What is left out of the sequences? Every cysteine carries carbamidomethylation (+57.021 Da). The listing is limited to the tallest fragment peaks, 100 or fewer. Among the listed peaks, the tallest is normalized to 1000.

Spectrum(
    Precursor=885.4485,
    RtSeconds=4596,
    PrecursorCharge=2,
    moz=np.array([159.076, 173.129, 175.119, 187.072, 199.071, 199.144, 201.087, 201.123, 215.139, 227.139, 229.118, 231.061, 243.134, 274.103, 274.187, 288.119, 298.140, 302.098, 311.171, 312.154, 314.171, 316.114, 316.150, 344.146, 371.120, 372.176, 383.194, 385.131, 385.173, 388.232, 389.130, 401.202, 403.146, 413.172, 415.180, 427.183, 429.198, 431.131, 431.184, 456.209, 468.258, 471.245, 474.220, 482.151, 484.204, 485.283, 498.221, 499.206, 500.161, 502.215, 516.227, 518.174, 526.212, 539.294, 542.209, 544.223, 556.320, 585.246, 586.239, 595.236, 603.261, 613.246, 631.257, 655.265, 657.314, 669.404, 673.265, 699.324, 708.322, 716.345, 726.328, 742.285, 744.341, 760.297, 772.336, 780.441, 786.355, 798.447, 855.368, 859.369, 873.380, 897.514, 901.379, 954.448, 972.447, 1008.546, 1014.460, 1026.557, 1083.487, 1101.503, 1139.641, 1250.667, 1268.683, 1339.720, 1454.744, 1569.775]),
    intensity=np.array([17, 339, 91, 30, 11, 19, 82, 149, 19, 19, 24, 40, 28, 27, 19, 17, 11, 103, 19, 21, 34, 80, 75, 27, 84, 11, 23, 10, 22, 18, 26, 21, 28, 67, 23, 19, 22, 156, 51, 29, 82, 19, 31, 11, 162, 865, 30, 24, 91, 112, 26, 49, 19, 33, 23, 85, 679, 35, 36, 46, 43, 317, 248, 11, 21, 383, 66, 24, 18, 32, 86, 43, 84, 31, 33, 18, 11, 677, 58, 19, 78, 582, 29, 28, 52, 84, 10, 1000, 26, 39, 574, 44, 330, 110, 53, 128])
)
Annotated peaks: y1 175.119, y2 274.187, y3 388.232, y4 485.283, y5 556.320, y6 669.404, y7 798.447, y8 897.514, y9 1026.557, y10 1139.641, y11 1268.683, y12 1339.720, y13 1454.744, y14 1569.775, b2 201.123, b3 316.150, b5 502.215, b6 631.257, b7 744.341, b8 873.380, b9 972.447, b10 1101.503, y4-NH3 468.258, y5-NH3 539.294, y7-H2O 780.441, y9-H2O 1008.546, y11-H2O 1250.667, b3-H2O 298.140, b5-H2O 484.204, b6-H2O 613.246, b7-H2O 726.328, b8-H2O 855.368, b9-H2O 954.448, b10-H2O 1083.487, a2 173.129, a5 474.220, a6 603.261, a7 716.345, int(DA-CO) 159.076, int(DA) 187.072, int(AE) 201.087, int(EI-CO) 215.139, int(ID) 229.118, int(DD) 231.061, int(EI) 243.134, int(DDA) 302.098, int(PNV) 311.171, int(AEI) 314.171, int(DAE) 316.114, int(IDD) 344.146, int(EIE) 372.176, int(IDDA) 415.180, int(DAEI) 429.198, int(EIEV) 471.245
Proposed sequence: SIDDAEIEVEIAPNVR
Certainty: 0.99
Modifications: none
Elemental formula: C75H124N20O29
Calculated monoisotopic mass: 1768.8843 Da
Mass error: -1.1 ppm
Explained intensity: 85%
Bonds covered: 14 of 15
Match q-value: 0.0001
Observed mass: 1768.882 Da

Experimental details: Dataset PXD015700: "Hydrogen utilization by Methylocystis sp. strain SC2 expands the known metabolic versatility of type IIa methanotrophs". Sampled organism(s): Methylocystis hydrogenophila. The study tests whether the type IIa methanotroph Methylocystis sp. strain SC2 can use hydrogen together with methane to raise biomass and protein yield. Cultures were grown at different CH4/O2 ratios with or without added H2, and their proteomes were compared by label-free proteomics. Recorded for this sample: strain: SC2; material: cells. Peptides were generated by digestion with trypsin. Analysis was carried out on Q Exactive.